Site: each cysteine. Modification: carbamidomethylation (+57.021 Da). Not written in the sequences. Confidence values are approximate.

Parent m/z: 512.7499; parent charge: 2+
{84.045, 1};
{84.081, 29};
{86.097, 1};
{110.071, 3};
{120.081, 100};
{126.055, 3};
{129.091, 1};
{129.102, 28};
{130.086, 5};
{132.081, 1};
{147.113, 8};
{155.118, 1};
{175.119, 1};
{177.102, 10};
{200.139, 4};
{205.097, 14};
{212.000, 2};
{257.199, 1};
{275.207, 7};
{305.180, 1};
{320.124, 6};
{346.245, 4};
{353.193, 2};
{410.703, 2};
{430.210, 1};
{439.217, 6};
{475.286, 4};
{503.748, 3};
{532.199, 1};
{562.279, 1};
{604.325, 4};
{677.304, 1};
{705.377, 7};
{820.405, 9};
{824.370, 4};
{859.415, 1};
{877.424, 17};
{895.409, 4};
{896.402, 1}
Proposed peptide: GFDTEAEKK (favoured); or FGDTEAEKK (outside chance)
Two adjacent residues could be the other way round.
Interpreted peaks for the leading candidate:
84.045,imm. E-H2O
84.081,imm. K-NH3
120.081,imm. F
129.102,y1-H2O
130.086,y1-NH3
147.113,y1
177.102,a2
205.097,b2
257.199,y2-H2O
275.207,y2
320.124,b3
353.193,y6(2+)
410.703,y7(2+)
475.286,y4
503.748,precursor-H2O(2+)
532.199,b5-H2O
604.325,y5
705.377,y6
820.405,y7

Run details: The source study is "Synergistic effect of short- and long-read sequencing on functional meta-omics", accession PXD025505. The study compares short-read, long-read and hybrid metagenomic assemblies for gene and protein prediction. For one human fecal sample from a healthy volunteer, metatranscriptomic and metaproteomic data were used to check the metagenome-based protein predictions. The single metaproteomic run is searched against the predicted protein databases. The sample: organism: human gut metagenome; material: feces; clinical group: healthy; extract: protein fraction from sequential DNA/RNA/protein extraction, in-gel tryptic digest. Proteins were proteolysed with trypsin. The peptides were measured on Q Exactive HF.